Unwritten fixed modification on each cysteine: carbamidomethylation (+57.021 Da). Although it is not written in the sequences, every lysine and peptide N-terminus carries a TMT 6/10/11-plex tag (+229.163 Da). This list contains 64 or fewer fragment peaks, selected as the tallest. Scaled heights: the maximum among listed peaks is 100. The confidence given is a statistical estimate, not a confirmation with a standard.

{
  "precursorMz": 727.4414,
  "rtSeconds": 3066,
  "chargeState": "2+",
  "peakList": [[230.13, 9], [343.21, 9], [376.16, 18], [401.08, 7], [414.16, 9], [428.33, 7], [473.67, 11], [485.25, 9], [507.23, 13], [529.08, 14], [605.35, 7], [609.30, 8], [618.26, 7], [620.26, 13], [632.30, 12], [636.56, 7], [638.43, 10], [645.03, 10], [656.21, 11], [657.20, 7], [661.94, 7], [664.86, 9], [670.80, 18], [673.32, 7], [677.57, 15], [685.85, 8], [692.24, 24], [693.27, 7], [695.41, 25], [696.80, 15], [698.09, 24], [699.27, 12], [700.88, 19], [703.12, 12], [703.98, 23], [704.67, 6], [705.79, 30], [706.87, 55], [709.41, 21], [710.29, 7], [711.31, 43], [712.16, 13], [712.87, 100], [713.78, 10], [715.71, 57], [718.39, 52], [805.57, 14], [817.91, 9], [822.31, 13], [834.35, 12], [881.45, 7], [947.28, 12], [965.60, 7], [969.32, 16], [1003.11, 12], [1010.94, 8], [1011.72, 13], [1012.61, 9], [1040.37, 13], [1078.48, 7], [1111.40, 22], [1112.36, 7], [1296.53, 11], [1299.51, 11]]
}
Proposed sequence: LAAFW[Oxidation]LMK - 85% / LAAFWLM[Oxidation]K - 10%
Share of listed intensity explained: 23%
Source protein: Regulator of microtubule dynamics protein 1 (RMDN1, Q96DB5)
Residues: 278-285
Order not shown by the fragments: none
Peak labels, taking the likeliest candidate:
376.16  y1
507.23  y2
620.26  y3
822.31  y4
969.32  y5
1040.37  y6
1111.40  y7
343.21  b1
414.16  b2
485.25  b3
632.30  b4
834.35  b5
947.28  b6
1078.48  b7
718.39  p-H2O++
1112.36  y7 isotope

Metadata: Organism of origin: Homo sapiens. The sample: material: cultured cells (cell lysate); medium: RPMI with 10% FBS. Digestion enzyme: trypsin. Data were collected with CID fragmentation on Orbitrap Fusion Lumos. Fragment m/z values are accurate only to about 0.5.